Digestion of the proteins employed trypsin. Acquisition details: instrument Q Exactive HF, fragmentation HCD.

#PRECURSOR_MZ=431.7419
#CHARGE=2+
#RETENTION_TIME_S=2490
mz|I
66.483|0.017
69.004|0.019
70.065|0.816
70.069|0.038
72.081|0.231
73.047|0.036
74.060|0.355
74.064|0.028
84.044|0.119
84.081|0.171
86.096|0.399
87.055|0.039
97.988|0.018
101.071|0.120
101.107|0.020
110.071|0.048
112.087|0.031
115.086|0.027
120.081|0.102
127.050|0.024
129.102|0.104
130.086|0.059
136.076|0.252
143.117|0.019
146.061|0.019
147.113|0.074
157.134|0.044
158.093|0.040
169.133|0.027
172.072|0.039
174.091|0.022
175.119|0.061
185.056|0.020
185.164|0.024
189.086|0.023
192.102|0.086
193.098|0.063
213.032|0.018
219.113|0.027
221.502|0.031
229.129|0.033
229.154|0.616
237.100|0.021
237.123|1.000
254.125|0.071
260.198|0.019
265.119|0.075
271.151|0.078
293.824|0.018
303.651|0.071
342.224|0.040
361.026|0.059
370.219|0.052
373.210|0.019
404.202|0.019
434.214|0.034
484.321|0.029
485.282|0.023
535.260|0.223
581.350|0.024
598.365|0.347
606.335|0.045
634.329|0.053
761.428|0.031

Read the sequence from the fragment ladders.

The 2+ precursor ion, m/z 431.7419, has neutral mass 861.469 Da.

y series, C-terminal residue first, counted from water plus a proton (19.018):
y2 229.154: +210.136 = possibly L/I + P
y4 484.321: +255.167 = possibly R + V
y5 598.365: +114.044 = N
y6 761.428: +163.063 = Y
Difference between MH+ and the last y ion: 101.05 = T

b fragments, read from the N-terminus, starting with one proton (1.007):
b2 265.119: +264.112 = possibly T + Y
b4 535.260: +270.141 = possibly N + R
b5 634.329: +99.069 = V
Going from the last b ion to the whole peptide (MH+ minus water): 210.14 = possibly L/I + P

b 535.260 plus y 484.321 differs from the neutral mass plus two protons by 156.10 = R

Reading, N- to C-terminus: TYNRV[210.136 Da] (unresolved stretches are given as masses).

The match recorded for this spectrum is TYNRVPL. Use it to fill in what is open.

The gap of 210.136 is PL, calculated 210.137.
Whole peptide: calculated 861.471 Da, measured 861.469.

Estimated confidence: fairly high
Annotation: 229.154 is y2, 484.321 is y4, 598.365 is y5, 761.428 is y6, 265.119 is b2, 535.260 is b4, 634.329 is b5, 74.060 is a1, 237.123 is a2, 606.335 is a5, 271.151 is int NR, 370.219 is int NRV, 434.214 is int YNR, 70.065 is imm P, 72.081 is imm V, 86.096 is imm L/I, 87.055 is imm N, 112.087 is imm R-NH3, 136.076 is imm Y